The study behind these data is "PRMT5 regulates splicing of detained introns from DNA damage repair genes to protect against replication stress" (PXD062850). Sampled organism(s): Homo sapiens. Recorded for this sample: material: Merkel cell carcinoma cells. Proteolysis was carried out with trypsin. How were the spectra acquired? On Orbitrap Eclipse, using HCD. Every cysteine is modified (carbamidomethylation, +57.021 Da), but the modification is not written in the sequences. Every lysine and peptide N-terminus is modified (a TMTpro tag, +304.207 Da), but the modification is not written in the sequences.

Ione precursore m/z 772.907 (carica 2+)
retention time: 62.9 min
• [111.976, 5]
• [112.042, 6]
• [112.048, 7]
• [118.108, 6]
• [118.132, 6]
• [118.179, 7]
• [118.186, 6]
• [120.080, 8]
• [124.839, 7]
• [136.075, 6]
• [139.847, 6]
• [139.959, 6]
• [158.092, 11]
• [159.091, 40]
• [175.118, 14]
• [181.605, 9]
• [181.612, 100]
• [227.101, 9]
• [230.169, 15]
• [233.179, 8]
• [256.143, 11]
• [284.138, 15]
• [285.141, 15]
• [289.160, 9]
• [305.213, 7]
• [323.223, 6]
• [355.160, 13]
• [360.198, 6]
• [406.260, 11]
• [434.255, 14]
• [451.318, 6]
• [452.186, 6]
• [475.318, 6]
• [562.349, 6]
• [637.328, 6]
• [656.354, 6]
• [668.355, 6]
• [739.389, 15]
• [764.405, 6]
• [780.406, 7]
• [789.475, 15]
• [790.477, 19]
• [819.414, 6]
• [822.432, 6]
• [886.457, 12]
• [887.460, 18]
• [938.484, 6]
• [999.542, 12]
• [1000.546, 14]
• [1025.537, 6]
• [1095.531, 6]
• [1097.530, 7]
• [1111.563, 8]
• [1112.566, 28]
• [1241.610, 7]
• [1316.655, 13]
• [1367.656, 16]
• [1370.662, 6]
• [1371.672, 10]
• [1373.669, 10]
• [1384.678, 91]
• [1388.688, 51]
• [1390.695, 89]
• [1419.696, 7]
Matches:
1. ESFAFLWAGGR	high, 90%
Formula: C67[13C]7H106N16[15N]2O18; Theoretical neutral mass: 1543.8108 Da; Cleavages seen: 8 of 10; Protein match: Heterogeneous nuclear ribonucleoprotein U (HNRNPU, Q00839); Protein's organism: Homo sapiens; Stretches of unproven order: S2-F3
What each peak is:
• [111.976, 5] unassigned
• [112.042, 6] unassigned
• [112.048, 7] unassigned
• [118.108, 6] unassigned
• [118.132, 6] unassigned
• [118.179, 7] unassigned
• [118.186, 6] unassigned
• [120.080, 8] imm(F)
• [124.839, 7] unassigned
• [136.075, 6] unassigned
• [139.847, 6] unassigned
• [139.959, 6] unassigned
• [158.092, 11] y1-17
• [159.091, 40] imm(W)
• [175.118, 14] y1
• [181.605, 9] unassigned
• [181.612, 100] unassigned
• [227.101, 9] unassigned
• [230.169, 15] unassigned
• [233.179, 8] unassigned
• [256.143, 11] unassigned
• [284.138, 15] unassigned
• [285.141, 15] unassigned
• [289.160, 9] y3
• [305.213, 7] intact tag
• [323.223, 6] unassigned
• [355.160, 13] unassigned
• [360.198, 6] y4
• [406.260, 11] a1
• [434.255, 14] b1
• [451.318, 6] unassigned
• [452.186, 6] unassigned
• [475.318, 6] unassigned
• [562.349, 6] unassigned
• [637.328, 6] unassigned
• [656.354, 6] unassigned
• [668.355, 6] b3
• [739.389, 15] b4
• [764.405, 6] unassigned
• [780.406, 7] unassigned
• [789.475, 15] unassigned
• [790.477, 19] unassigned
• [819.414, 6] unassigned
• [822.432, 6] unassigned
• [886.457, 12] b5
• [887.460, 18] unassigned
• [938.484, 6] unassigned
• [999.542, 12] b6
• [1000.546, 14] b6 M+1
• [1025.537, 6] unassigned
• [1095.531, 6] unassigned
• [1097.530, 7] unassigned
• [1111.563, 8] y10
• [1112.566, 28] unassigned
• [1241.610, 7] unassigned
• [1316.655, 13] unassigned
• [1367.656, 16] unassigned
• [1370.662, 6] unassigned
• [1371.672, 10] unassigned
• [1373.669, 10] unassigned
• [1384.678, 91] unassigned
• [1388.688, 51] unassigned
• [1390.695, 89] unassigned
• [1419.696, 7] unassigned